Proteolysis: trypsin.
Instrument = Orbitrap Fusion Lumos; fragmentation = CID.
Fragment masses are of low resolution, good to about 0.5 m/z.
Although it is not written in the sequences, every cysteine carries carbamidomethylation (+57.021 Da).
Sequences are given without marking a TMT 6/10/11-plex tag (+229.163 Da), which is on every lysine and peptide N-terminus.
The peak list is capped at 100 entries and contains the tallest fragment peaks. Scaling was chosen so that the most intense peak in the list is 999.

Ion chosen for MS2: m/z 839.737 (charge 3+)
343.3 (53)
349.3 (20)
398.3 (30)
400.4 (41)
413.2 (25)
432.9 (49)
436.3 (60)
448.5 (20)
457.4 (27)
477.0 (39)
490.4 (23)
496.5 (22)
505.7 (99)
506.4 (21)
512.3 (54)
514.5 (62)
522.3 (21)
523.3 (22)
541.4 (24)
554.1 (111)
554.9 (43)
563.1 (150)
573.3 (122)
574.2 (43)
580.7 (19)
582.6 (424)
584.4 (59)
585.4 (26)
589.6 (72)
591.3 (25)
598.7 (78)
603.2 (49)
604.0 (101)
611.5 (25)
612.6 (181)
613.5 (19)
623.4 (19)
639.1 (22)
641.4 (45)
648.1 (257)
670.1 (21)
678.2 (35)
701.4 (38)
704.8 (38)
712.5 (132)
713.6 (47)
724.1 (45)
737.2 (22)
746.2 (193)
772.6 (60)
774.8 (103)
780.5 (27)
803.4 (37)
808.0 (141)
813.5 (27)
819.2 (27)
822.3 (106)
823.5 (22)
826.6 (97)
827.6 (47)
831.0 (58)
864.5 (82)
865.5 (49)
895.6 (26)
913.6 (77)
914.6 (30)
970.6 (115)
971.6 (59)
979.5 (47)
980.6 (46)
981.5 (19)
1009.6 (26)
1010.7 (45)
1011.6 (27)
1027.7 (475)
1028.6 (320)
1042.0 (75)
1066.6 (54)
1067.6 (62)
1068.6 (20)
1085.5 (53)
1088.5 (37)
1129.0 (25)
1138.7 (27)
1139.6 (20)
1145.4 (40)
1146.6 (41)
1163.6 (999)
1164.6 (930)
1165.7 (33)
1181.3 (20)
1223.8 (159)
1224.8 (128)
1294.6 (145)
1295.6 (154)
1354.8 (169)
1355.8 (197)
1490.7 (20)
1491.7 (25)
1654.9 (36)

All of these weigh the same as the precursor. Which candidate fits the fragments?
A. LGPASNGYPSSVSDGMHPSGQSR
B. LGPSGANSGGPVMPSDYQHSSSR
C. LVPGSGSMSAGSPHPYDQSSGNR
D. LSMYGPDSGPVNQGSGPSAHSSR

LGPSGANSGGPVMPSDYQHSSSR, option B. Totals of matched b and y ions: 5 for A, 30 for B, 10 for C and 4 for D.

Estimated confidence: confident
Explained peaks:
b1: 343.3
y3: 349.3
b2: 400.4
y4: 436.3
b11-H2O²⁺: 554.1
b11²⁺: 563.1
y5: 573.3
y5 isotope: 574.2
y10²⁺: 582.6
b4: 584.4
b4 isotope: 585.4
b12²⁺: 612.6
b5: 641.4
y11²⁺: 648.1
y6: 701.4
b6: 712.5
b6 isotope: 713.6
y13²⁺: 746.2
y14²⁺: 774.8
b7: 826.6
y7: 864.5
y7 isotope: 865.5
b8-H2O: 895.6
b8: 913.6
b8 isotope: 914.6
b9: 970.6
b9 isotope: 971.6
y8: 979.5
b10-H2O: 1009.6
b10: 1027.7
b10 isotope: 1028.6
y9: 1066.6
y10-NH3: 1146.6
y10: 1163.6
y10 isotope: 1164.6
b12: 1223.8
b12 isotope: 1224.8
y11: 1294.6
b13: 1354.8
y13: 1490.7